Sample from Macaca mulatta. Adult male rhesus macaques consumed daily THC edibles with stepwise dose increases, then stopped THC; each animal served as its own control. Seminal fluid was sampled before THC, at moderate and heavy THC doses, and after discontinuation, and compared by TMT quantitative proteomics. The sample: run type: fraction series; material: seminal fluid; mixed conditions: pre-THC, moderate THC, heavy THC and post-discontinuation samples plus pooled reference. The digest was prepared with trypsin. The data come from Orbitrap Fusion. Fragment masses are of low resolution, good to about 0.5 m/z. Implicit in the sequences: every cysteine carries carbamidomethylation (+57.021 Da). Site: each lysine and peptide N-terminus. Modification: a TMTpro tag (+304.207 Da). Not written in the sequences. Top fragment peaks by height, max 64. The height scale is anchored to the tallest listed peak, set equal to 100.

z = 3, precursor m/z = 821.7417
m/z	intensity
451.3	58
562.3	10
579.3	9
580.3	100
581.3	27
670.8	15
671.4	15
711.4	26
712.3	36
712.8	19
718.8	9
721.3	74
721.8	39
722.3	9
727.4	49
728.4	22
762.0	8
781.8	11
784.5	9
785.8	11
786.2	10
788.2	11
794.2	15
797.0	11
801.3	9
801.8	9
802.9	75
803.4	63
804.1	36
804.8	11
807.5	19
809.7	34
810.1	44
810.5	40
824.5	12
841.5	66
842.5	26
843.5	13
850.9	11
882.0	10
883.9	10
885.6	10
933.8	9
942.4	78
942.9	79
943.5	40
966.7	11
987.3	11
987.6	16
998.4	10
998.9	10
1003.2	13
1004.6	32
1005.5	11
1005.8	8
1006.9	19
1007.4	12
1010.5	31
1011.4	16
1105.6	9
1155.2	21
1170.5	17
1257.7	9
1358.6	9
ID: SDGFLWCSTTYNFEK [almost certain, 99%]
Modified residues: only the fixed ones
Chemical formula: C100[13C]14H165N21[15N]4O33S
Theoretical neutral mass: 2462.2073 Da
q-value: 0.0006
Order not fixed by the main ion series: S1-F4
Peak assignments:
451.3 → y1
562.3 → y2-H2O
580.3 → y2
581.3 → y2 M+1
670.8 → b9-H2O++
711.4 → b4
721.3 → b10-H2O++
727.4 → y3
728.4 → y3 M+1
802.9 → b11-H2O++
824.5 → b5
841.5 → y4
842.5 → y4 M+1
942.9 → b13++
1004.6 → y5
1005.5 → y5 M+1
1006.9 → b14++
1010.5 → b6
1011.4 → b6 M+1
1105.6 → y6
1170.5 → b7
1257.7 → b8
1358.6 → b9